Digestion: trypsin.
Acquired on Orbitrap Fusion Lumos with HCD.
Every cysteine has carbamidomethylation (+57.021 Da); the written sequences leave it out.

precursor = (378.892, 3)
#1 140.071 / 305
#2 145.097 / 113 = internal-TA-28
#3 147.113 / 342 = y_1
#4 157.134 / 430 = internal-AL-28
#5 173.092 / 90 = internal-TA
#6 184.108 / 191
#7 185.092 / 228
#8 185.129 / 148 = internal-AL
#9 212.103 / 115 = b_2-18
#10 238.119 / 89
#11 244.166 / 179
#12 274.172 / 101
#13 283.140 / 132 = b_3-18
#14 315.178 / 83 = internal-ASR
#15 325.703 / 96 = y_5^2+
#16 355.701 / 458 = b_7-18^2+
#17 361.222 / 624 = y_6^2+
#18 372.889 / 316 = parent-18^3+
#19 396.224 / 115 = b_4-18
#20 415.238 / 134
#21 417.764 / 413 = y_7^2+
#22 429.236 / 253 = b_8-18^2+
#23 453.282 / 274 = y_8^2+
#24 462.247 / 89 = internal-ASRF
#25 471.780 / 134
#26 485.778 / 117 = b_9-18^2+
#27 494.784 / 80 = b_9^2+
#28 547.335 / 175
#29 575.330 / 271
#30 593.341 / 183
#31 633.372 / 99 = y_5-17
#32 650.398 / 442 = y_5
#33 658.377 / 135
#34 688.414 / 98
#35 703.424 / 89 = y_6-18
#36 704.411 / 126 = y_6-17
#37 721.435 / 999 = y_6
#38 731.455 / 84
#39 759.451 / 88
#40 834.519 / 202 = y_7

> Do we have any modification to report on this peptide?
No, nothing to report.

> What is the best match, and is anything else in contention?
QTALASRFLK [0.99]

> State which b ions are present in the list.
b9.

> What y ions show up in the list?
y1, y5, y6, y7 and y8.

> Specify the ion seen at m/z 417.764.
The peak at m/z 417.764 comes from y_7^2+, that is, the last 7 residues (LASRFLK), charge 2+.